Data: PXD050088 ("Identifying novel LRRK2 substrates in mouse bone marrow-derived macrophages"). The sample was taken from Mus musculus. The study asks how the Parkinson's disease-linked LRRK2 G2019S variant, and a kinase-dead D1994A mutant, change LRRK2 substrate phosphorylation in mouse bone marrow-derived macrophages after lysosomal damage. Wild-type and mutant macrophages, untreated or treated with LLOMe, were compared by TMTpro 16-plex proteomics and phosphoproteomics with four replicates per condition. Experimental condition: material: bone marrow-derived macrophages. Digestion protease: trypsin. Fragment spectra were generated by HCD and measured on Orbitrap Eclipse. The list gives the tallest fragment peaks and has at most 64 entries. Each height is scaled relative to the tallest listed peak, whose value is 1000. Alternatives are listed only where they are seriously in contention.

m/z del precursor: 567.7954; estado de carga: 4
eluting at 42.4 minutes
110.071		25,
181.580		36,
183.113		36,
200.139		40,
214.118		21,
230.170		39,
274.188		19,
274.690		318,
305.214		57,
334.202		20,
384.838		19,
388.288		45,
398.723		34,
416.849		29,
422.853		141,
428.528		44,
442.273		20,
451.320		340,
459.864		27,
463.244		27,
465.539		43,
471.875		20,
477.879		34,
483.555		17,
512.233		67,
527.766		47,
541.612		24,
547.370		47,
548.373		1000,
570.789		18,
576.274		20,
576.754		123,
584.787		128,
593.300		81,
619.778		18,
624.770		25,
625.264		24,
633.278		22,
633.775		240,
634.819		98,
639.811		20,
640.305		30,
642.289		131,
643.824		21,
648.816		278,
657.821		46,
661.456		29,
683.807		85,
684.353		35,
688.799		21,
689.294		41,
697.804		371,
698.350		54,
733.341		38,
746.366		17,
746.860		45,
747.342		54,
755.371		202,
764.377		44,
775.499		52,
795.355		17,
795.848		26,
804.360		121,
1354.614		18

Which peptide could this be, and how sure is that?
* [TMTpro]-HRS[Phospho]EEENQVNLPK[TMTpro] (high, 99%)

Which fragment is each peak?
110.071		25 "H immonium",
181.580		36 "none",
183.113		36 "none",
200.139		40 "none",
214.118		21 "VN internal",
230.170		39 "none",
274.188		19 "none",
274.690		318 "y2^2",
305.214		57 "tag ion",
334.202		20 "b3-H3PO4^2",
384.838		19 "b6^3",
388.288		45 "none",
398.723		34 "b4-H3PO4^2",
416.849		29 "none",
422.853		141 "b7^3",
428.528		44 "none",
442.273		20 "b1",
451.320		340 "y1",
459.864		27 "none",
463.244		27 "b5-H3PO4^2",
465.539		43 "b8^3",
471.875		20 "none",
477.879		34 "none",
483.555		17 "none",
512.233		67 "b5^2",
527.766		47 "b6-H3PO4^2",
541.612		24 "none",
547.370		47 "none",
548.373		1000 "y2",
570.789		18 "none",
576.274		20 "none",
576.754		123 "b6^2",
584.787		128 "b7-H3PO4^2",
593.300		81 "none",
619.778		18 "none",
624.770		25 "b7-H2O^2",
625.264		24 "b7-NH3^2",
633.278		22 "none",
633.775		240 "b7^2",
634.819		98 "none",
639.811		20 "none",
640.305		30 "none",
642.289		131 "none",
643.824		21 "none",
648.816		278 "b8-H3PO4^2",
657.821		46 "none",
661.456		29 "y3",
683.807		85 "none",
684.353		35 "none",
688.799		21 "b8-H2O^2",
689.294		41 "b8-NH3^2",
697.804		371 "b8^2",
698.350		54 "b9-H3PO4^2",
733.341		38 "none",
746.366		17 "none",
746.860		45 "none",
747.342		54 "b9^2",
755.371		202 "b10-H3PO4^2",
764.377		44 "none",
775.499		52 "y4",
795.355		17 "b10-H2O^2",
795.848		26 "b10-NH3^2",
804.360		121 "b10^2",
1354.614		18 "none"

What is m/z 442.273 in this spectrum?
Identity of m/z 442.273: b1 - the first residue (H), charge 1+.

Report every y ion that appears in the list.
y1, y2, y3 and y4.

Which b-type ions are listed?
b1, b5, b6, b7, b8, b9 and b10.

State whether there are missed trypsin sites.
After R2; 1 in total.